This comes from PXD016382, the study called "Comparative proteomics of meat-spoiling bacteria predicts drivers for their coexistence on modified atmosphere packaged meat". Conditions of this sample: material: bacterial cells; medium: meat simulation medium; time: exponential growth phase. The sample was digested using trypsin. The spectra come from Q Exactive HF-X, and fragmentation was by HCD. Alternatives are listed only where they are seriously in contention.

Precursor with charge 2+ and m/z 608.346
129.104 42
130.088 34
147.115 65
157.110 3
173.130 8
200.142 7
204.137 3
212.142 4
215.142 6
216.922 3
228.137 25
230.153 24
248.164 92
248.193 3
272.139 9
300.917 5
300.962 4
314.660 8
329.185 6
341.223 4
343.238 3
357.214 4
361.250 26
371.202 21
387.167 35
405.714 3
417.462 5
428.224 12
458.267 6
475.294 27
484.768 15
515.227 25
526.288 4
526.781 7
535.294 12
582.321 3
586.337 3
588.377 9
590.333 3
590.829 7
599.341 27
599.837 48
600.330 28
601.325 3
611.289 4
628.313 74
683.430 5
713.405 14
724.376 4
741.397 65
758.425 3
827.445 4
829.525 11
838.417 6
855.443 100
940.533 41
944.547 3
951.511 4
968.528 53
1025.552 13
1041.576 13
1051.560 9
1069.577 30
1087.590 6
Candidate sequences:
* RDDQIINLTK (prob. 0.99)
Modifications: none | Elemental formula: C51H90N16O18 | Cleavages seen: 8 of 9 | Protein: Response regulator transcription factor (KII88_01645, A0AB35FXG9) | Residues: 149-158 | Neutral mass: 1214.677 Da
Peak labels:
129.104 42 y1-H2O
130.088 34 y1-NH3
147.115 65 y1
157.110 3 none
173.130 8 none
200.142 7 int. IN-CO
204.137 3 none
212.142 4 none
215.142 6 int. LT
216.922 3 none
228.137 25 int. IN
230.153 24 y2-H2O
248.164 92 y2
248.193 3 none
272.139 9 b2
300.917 5 none
300.962 4 none
314.660 8 b5^2
329.185 6 int. NLT
341.223 4 int. IIN
343.238 3 y3-H2O
357.214 4 none
361.250 26 y3
371.202 21 b6^2
387.167 35 b3
405.714 3 none
417.462 5 none
428.224 12 b7^2
458.267 6 y4-NH3
475.294 27 y4
484.768 15 b8^2
515.227 25 b4
526.288 4 b9-H2O^2
526.781 7 b9-NH3^2
535.294 12 b9^2
582.321 3 none
586.337 3 none
588.377 9 y5
590.333 3 none
590.829 7 none
599.341 27 p-H2O^2
599.837 48 p-NH3^2
600.330 28 none
601.325 3 none
611.289 4 b5-NH3
628.313 74 b5
683.430 5 none
713.405 14 a6
724.376 4 b6-NH3
741.397 65 b6
758.425 3 none
827.445 4 a7
829.525 11 y7
838.417 6 b7-NH3
855.443 100 b7
940.533 41 a8
944.547 3 y8
951.511 4 none
968.528 53 b8
1025.552 13 none
1041.576 13 y9-H2O
1051.560 9 b9-H2O
1069.577 30 b9
1087.590 6 none